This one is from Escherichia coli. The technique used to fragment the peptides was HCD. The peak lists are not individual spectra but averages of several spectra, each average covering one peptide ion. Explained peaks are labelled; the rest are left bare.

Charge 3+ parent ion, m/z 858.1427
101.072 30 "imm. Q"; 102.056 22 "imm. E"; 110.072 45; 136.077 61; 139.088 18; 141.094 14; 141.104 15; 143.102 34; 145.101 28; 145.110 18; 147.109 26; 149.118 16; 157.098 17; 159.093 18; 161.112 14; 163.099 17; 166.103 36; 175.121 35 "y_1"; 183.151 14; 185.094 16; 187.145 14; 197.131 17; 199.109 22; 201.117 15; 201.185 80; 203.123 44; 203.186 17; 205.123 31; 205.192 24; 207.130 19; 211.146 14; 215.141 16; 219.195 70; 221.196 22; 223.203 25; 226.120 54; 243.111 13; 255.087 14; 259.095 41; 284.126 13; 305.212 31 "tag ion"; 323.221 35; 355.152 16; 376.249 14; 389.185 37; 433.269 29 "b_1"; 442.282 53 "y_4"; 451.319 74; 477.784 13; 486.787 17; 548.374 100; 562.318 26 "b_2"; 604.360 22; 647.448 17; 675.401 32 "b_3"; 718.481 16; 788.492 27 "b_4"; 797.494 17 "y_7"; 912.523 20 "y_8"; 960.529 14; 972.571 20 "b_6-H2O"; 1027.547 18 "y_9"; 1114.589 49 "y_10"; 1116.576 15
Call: (itraq8)-QELLTTLQNLSN(deam)DELLPVAR, probability 0.99
Modified residues: an iTRAQ 8-plex tag on the N-terminus and deamidation on N12
Elemental formula: C105[13C]7H190N29[15N]O38
Matched intensity: 23%
Cleavages seen: 10 of 19